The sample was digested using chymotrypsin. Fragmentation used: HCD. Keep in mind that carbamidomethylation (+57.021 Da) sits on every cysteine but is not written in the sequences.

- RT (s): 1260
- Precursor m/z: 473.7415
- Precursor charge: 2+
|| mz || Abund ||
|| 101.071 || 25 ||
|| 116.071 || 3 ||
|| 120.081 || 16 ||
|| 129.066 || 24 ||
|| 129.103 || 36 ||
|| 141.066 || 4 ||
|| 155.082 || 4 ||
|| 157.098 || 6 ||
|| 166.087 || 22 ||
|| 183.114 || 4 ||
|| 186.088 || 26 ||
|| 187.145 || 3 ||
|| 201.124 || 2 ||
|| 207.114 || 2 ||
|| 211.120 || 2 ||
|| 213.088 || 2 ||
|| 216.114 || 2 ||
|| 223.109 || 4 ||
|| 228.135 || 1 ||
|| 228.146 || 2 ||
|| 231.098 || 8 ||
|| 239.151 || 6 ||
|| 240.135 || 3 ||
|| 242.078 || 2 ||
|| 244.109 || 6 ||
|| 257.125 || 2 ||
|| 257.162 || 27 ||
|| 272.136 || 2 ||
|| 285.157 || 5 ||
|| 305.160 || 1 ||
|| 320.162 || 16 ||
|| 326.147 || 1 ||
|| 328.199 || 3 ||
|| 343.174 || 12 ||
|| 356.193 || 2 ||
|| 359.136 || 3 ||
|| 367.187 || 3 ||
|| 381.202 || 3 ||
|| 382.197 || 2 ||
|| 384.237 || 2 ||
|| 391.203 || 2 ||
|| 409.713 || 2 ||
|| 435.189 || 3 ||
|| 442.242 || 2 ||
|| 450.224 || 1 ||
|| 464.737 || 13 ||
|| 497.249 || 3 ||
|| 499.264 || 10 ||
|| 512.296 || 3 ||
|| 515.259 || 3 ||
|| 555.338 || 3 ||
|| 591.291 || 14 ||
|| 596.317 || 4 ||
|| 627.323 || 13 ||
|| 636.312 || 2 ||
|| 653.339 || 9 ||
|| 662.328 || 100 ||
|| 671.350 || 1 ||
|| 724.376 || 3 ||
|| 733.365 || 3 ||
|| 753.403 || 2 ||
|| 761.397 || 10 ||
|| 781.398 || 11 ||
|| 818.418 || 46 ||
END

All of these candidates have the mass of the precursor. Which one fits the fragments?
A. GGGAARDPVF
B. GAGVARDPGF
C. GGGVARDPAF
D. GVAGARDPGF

B fits best. Matched b and y ion counts: 3 for A, 19 for B, 3 for C and 15 for D.

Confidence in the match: firm
Fragment assignments: 101.071 (a2), 120.081 (Imm-F), 129.066 (b2), 129.103 (internal GV-CO), 155.082 (internal PG), 157.098 (internal GV), 166.087 (y1), 186.088 (b3), 213.088 (internal DP), 223.109 (y2), 228.135 (internal AGV), 228.146 (internal AR), 257.162 (a4), 272.136 (internal RD), 285.157 (b4), 305.160 (b7-H2O 2+), 320.162 (y3), 328.199 (a5), 343.174 (internal ARD), 356.193 (b5), 381.202 (y7 2+), 382.197 (b9-H2O 2+), 384.237 (internal GVAR), 391.203 (b9 2+), 409.713 (y8 2+), 435.189 (y4), 442.242 (internal VARD), 464.737 (parent-H2O 2+), 512.296 (b6), 591.291 (y5), 627.323 (b7), 662.328 (y6), 724.376 (b8), 753.403 (a9), 761.397 (y7), 781.398 (b9), 818.418 (y8)